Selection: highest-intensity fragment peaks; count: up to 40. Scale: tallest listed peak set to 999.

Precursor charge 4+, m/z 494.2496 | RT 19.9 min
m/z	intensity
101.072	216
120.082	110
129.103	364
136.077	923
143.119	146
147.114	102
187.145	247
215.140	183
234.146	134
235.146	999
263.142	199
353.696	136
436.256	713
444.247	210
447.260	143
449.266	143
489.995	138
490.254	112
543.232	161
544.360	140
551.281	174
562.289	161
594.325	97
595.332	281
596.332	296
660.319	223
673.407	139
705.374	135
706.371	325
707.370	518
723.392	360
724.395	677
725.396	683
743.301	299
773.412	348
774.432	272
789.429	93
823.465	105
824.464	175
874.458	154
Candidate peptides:
- QWDKSDIDDPTEIRQK - 90%
Modifications: none; Explained intensity: 30%; Protein match: Methyl-accepting chemotaxis protein (C3Y92_09005, A0A4P6HKB3); Position in protein: 137-152; Observed mass: 1972.969 Da; Order not shown by the fragments: Q1-I7, P10-T11, I13-Q15
Labelled peaks:
- 147.114: y1
- 544.360: y4
- 673.407: y5
- 436.256: y7^2
- 551.281: y9^2
- 129.103: y1-18
- 743.301: b6-17
- 543.232: b9-18^2
- 101.072: a1
- 489.995: parent-17^4
- 444.247: internal-KSDI
- 725.396: internal-PTEIRQ

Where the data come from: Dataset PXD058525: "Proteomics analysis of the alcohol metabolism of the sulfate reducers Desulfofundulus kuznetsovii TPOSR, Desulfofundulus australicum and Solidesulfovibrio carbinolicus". The sample: material: cells; genotype: wild type; treatment: electron donor: methanol; dose: 20 mM; medium: sulfate basal medium with cobalt and vitamin B12; time: mid-exponential phase. Protease used: trypsin. Instrument: Orbitrap Exploris 480; fragmentation: HCD.